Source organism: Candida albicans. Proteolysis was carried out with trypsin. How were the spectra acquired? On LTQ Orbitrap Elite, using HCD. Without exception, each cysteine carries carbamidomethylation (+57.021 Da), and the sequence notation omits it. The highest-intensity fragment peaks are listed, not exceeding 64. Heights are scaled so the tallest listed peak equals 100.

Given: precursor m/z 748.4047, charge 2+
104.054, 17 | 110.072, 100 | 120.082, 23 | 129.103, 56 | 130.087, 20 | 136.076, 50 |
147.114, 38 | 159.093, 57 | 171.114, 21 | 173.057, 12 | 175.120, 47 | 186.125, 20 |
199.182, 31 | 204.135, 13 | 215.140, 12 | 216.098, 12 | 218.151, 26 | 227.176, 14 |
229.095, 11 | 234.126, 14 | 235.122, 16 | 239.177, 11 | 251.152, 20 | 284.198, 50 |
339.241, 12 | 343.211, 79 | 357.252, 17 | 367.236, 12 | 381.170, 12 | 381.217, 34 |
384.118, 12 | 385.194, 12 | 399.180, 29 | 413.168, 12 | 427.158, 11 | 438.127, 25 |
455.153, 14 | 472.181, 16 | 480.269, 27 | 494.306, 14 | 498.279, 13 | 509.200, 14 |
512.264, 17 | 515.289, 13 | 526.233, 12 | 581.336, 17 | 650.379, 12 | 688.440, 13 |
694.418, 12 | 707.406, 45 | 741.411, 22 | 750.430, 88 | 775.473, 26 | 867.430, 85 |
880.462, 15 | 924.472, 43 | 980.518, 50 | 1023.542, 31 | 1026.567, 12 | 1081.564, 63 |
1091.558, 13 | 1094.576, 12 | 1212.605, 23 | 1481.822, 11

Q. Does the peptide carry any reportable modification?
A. None.

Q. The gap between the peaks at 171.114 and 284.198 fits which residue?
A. The spacing comes out at 113.084. That corresponds to leucine or isoleucine (L/I), residue mass 113.084.

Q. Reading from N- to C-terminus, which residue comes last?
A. Arginine, symbol R.

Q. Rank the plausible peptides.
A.
* LGLMTLCGGIHPAR (99%)

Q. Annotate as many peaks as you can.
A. immonium M (104.054) | immonium H (110.072) | b2 (171.114) | y1 (175.120) | b3 (284.198) | y3 (343.211) | y4 (480.269) | b5-18 (498.279) | y6 (650.379) | y7 (707.406) | y8 (867.430) | y9 (980.518) | y10 (1081.564) | y11 (1212.605)
Probable second peptide in the scan: GDNNAVDDLSLYAK, 2+, precursor 747.86. Ions: y1 (147.114) | b2 (173.057) | y2 (218.151) | y3 (381.217) | b5 (472.181) | y5 (581.336) | y6 (694.418) | y8 (924.472) | y9 (1023.542) | y10 (1094.576)